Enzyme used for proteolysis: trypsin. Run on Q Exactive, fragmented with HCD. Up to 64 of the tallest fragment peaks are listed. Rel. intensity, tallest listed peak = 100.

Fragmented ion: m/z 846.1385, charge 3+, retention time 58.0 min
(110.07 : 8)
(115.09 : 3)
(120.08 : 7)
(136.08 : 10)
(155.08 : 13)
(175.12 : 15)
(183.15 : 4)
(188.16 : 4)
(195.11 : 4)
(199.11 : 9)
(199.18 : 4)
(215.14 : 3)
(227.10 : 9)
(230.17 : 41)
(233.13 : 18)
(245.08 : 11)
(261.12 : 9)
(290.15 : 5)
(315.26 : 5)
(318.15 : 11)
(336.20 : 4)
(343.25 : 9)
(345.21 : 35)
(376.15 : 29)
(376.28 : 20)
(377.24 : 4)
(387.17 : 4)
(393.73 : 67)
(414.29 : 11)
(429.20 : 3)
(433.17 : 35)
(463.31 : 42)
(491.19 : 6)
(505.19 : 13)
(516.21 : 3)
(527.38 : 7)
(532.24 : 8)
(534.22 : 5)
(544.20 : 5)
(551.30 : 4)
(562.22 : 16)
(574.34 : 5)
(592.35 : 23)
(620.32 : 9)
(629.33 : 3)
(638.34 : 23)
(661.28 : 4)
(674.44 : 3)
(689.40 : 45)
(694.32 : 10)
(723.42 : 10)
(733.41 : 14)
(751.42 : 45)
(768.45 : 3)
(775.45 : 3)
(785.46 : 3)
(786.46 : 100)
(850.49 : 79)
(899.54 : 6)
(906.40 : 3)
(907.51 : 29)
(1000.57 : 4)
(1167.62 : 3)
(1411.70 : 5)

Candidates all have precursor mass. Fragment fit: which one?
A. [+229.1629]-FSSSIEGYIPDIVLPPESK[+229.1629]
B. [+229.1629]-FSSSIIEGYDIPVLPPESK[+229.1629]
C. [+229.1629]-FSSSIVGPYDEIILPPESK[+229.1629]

Selected: C, [+229.1629]-FSSSIVGPYDEIILPPESK[+229.1629].

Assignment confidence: 0.99
Annotation:
* 376.28 = y1
* 463.31 = y2
* 592.35 = y3
* 689.40 = y4
* 345.21 = y4 2+
* 786.46 = y5
* 393.73 = y5 2+
* 899.54 = y6
* 377.24 = b1
* 551.30 = b3
* 638.34 = b4
* 751.42 = b5
* 850.49 = b6
* 907.51 = b7
* 1167.62 = b9
* 1411.70 = b11
* 574.34 = y3-H2O
* 336.20 = y4-H2O 2+
* 768.45 = y5-H2O
* 620.32 = b4-H2O
* 733.41 = b5-H2O
* 723.42 = a5
* 155.08 = int GP
* 195.11 = int PP
* 199.11 = int PE-CO
* 227.10 = int PE
* 233.13 = int PY-CO
* 245.08 = int DE
* 261.12 = int PY
* 318.15 = int GPY
* 376.15 = int PYD
* 433.17 = int GPYD
* 505.19 = int PYDE
* 120.08 = Imm-F
* 136.08 = Imm-Y
* 230.17 = cleaved tag